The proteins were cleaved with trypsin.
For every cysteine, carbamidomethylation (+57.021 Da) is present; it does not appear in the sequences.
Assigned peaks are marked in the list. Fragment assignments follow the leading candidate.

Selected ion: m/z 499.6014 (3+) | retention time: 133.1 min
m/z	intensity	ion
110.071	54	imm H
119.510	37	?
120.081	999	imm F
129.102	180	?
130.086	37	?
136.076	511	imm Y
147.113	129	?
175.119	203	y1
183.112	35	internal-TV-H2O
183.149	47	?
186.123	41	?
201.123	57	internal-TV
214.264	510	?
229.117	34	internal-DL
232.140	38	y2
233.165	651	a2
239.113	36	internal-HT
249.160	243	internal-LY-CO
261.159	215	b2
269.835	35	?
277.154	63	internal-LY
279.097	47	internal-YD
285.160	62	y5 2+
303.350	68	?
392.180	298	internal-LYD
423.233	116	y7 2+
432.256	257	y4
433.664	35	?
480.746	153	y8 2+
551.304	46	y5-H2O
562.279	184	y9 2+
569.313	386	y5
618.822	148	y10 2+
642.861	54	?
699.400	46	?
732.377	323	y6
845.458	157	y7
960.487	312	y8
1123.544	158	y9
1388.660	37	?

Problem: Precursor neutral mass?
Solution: (m/z − 1.00728) × 3 = 1495.782 Da.

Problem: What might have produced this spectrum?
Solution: LFLYDLYHTVGR
ID confidence: very strong

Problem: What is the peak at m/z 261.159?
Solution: The peak at m/z 261.159 is b2: the first 2 residues (LF), charge 1+.